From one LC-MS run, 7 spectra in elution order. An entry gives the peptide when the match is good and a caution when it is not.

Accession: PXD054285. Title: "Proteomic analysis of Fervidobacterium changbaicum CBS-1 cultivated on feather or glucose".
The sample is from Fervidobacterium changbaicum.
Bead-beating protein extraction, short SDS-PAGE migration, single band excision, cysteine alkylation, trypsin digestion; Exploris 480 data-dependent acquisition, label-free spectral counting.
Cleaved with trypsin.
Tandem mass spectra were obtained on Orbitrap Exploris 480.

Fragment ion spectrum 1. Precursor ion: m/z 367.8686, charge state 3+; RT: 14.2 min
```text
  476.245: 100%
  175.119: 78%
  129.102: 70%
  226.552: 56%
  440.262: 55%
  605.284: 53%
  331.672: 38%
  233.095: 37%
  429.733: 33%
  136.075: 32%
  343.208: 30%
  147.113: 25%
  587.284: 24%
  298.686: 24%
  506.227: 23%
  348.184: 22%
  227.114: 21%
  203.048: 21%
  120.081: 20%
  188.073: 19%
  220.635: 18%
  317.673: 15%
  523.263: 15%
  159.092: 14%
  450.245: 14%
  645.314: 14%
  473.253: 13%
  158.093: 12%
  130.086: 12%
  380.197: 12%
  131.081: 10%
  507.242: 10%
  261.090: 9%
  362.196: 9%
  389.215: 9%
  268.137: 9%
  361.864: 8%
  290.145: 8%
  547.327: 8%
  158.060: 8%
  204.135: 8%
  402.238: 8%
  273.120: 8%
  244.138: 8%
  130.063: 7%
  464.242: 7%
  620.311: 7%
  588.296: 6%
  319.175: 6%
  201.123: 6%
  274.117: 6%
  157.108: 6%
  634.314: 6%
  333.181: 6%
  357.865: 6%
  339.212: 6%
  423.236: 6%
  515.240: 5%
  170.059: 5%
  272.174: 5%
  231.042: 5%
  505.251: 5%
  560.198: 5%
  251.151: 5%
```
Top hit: unidentified

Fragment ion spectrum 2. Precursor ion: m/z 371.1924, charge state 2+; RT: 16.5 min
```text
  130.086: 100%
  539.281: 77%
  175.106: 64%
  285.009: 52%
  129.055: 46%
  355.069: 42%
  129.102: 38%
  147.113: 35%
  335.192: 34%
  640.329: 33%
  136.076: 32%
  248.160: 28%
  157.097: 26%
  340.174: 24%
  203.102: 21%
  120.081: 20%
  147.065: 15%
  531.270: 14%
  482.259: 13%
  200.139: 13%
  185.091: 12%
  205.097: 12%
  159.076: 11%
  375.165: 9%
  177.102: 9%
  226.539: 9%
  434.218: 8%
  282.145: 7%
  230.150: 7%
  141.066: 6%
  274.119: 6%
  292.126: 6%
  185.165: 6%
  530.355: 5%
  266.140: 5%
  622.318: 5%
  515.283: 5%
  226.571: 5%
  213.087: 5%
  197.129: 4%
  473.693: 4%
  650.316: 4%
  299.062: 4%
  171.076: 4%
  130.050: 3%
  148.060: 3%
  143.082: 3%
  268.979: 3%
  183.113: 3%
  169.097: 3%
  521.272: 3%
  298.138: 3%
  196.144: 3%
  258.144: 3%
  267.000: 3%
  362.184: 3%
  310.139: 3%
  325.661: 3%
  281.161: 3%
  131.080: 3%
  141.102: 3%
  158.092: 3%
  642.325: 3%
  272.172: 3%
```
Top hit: TTGFSTK
Est. probability: 0.95
Other candidates: none close
Modifications: none | Chemical formula: C32H52N8O12
Peak assignments: 120.081 is imm F, 129.102 is y1-H2O, 130.086 is y1-NH3, 131.080 is internal-TG-CO, 141.066 is internal-TG-H2O, 147.113 is y1, 159.076 is internal-TG, 175.106 is a2, 177.102 is internal-GF-CO, 185.091 is b2-H2O, 203.102 is b2, 205.097 is internal-GF, 230.150 is y2-H2O, 248.160 is y2, 274.119 is internal-GFS-H2O, 292.126 is internal-GFS, 335.192 is y3, 362.184 is precursor-H2O^2, 482.259 is y4, 521.272 is y5-H2O, 539.281 is y5, 622.318 is y6-H2O, 640.329 is y6

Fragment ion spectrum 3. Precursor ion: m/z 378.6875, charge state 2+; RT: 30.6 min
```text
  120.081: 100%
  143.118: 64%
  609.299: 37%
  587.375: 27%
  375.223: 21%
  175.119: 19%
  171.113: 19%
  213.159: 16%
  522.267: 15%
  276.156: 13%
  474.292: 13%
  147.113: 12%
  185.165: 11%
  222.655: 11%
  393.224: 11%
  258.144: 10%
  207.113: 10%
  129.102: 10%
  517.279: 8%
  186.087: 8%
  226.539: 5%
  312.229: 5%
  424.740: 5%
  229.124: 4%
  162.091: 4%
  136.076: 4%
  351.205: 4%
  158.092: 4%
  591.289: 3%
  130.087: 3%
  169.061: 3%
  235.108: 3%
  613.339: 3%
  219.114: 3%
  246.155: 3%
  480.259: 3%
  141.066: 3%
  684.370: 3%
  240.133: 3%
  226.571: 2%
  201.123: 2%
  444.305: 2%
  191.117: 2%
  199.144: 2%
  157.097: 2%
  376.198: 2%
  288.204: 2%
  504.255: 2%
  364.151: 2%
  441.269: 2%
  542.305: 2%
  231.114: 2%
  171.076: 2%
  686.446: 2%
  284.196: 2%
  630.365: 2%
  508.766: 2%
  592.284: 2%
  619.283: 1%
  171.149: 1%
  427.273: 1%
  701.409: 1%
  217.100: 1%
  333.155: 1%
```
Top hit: no peptide assigned

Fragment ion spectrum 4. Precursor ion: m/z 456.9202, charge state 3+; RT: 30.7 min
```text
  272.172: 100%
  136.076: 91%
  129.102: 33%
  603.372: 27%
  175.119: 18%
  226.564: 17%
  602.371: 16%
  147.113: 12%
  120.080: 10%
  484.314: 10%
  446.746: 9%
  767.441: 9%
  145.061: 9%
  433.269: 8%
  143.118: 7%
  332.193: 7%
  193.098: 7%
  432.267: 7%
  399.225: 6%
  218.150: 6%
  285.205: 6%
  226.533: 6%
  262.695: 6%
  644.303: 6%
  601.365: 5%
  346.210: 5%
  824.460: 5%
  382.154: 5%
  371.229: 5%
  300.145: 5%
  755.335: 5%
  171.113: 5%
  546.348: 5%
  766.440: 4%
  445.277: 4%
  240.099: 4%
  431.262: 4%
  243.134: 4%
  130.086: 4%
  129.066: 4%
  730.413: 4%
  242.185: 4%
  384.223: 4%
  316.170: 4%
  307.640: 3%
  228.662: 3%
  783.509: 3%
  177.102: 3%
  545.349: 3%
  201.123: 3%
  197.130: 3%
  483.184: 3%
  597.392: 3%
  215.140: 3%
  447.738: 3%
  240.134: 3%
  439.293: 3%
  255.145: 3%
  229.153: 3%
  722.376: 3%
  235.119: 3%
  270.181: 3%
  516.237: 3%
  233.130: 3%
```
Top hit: LKELIQQEDPR
Est. probability: 0.95
Other candidates: none close
Modifications: none | Chemical formula: C59H101N17O20
Peak assignments: 175.119 is y1, 242.185 is b2, 255.145 is y2-NH3, 272.172 is y2, 371.229 is b3, 484.314 is b4, 516.237 is y4, 597.392 is b5, 644.303 is y5, 755.335 is y6-NH3
Looks chimeric with: HPM[Oxidation]PYGDLVAQK [z=3] - 147.113 is y1, 235.119 is b2, 346.210 is y3, 382.154 is b3, 445.277 is y4, 730.413 is y7

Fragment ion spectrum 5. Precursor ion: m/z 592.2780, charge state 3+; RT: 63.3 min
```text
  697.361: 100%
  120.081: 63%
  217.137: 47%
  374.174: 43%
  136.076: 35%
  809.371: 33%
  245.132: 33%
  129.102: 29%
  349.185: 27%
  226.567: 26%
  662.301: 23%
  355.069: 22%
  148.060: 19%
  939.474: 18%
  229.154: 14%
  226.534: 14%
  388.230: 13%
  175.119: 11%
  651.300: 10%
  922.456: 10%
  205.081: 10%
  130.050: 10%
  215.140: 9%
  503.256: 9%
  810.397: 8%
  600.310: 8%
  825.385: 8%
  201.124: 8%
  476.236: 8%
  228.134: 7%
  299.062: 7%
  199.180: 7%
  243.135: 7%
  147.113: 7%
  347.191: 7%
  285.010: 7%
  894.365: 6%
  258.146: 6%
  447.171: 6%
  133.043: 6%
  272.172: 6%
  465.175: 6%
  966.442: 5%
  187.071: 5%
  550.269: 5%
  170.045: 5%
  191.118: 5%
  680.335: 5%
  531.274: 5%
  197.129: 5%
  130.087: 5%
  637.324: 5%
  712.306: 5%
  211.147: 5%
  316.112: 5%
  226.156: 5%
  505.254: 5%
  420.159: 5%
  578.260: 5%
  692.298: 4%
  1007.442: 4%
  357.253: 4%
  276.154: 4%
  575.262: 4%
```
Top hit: none found
Seems to contain ions of: MLEIPPDVGGR [z=2] - 175.119 is y1, 245.132 is b2, 374.174 is b3, 388.230 is y4, 503.256 is y5, 600.310 is y6, 697.361 is y7

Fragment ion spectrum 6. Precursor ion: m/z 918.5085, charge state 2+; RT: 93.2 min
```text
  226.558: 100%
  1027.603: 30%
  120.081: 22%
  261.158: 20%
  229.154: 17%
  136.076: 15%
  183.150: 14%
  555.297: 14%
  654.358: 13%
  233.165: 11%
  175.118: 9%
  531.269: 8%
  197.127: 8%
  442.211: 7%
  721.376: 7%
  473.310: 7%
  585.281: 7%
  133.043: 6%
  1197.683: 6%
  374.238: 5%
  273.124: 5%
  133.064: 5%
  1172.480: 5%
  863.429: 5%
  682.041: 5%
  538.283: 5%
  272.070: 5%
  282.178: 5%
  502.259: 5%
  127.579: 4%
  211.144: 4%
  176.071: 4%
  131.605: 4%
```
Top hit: LFYNTGIPAC[Carbamidomethyl]IIVINK
Est. probability: 0.85
Other candidates: none of these [0.15]
Modifications: carbamidomethylation on C10 | Chemical formula: C86H138N20O22S
Peak assignments: 120.081 is imm F, 133.043 is imm C(cam), 136.076 is imm Y, 233.165 is a2, 261.158 is b2, 282.178 is internal-IPA, 374.238 is y3, 442.211 is internal-IPAC[Carbamidomethyl], 473.310 is y4, 555.297 is internal-PAC[Carbamidomethyl]II, 654.358 is internal-PAC[Carbamidomethyl]IIV, 1027.603 is y9, 1197.683 is y11

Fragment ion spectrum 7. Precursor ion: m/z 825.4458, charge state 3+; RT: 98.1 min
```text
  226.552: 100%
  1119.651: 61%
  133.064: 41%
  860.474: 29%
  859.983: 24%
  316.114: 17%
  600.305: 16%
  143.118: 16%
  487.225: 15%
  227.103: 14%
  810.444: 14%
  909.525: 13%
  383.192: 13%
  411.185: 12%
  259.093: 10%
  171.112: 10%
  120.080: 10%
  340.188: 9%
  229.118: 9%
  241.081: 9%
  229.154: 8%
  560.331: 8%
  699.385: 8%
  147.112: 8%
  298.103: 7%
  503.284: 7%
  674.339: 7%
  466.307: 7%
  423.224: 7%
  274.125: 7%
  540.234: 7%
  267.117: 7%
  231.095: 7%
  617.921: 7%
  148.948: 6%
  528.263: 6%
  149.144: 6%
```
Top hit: EEGIEVVPEIM[Oxidation]IPLVGHINELK
Est. probability: 0.90
Other candidates: none close
Modifications: oxidation on M11 | Chemical formula: C111H184N26O35S
Peak assignments: 147.112 is y1, 231.095 is a2, 241.081 is b2-H2O, 259.093 is b2, 298.103 is b3-H2O, 316.114 is b3, 340.188 is internal-PEI, 411.185 is b4-H2O, 487.225 is internal-PEIM[Oxidation], 503.284 is y4, 540.234 is b5-H2O, 560.331 is y10^2, 600.305 is internal-PEIM[Oxidation]I, 810.444 is y7, 859.983 is y15^2, 909.525 is y8, 1119.651 is y10